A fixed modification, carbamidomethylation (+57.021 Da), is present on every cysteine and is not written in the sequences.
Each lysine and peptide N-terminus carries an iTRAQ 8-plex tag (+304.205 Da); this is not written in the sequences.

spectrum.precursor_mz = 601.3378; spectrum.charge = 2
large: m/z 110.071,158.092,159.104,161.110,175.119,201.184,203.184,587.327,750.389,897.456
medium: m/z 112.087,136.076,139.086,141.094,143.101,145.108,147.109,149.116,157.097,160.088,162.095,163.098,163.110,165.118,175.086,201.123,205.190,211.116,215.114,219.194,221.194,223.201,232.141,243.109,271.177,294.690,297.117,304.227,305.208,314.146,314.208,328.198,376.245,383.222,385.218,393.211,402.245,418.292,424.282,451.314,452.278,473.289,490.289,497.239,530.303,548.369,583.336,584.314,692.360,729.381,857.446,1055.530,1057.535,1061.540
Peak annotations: 175.119 y1 +R, 232.141 y2 +G, 402.245 y4 +GI, 473.289 y5 +A, 530.303 y6 +G, 587.327 y7 +G, 750.389 y8 +Y, 452.278 b1 +F, 729.381 b4 +YGG, 857.446 b6 +AG, 158.092 y1-17, 215.114 y2-17, 328.198 y3-17, 385.218 y4-17, 424.282 a1, 243.109 int(GGAG), 112.087 imm. R-17, 136.076 imm. Y
Peptide: FYGGAGIGR (confidence 0.99)
Formula: C48[13C]7H84N15[15N]O14
Mass error: +4.4 ppm
Bond coverage: 8 of 8
Protein match: Uncharacterized protein (PTTT1_LOCUS53876, A0A8J9XAH3)
Location: 30-38

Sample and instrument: The analysed material came from Phaeodactylum tricornutum. Digestion: trypsin. The spectra were recorded on LTQ Orbitrap Velos.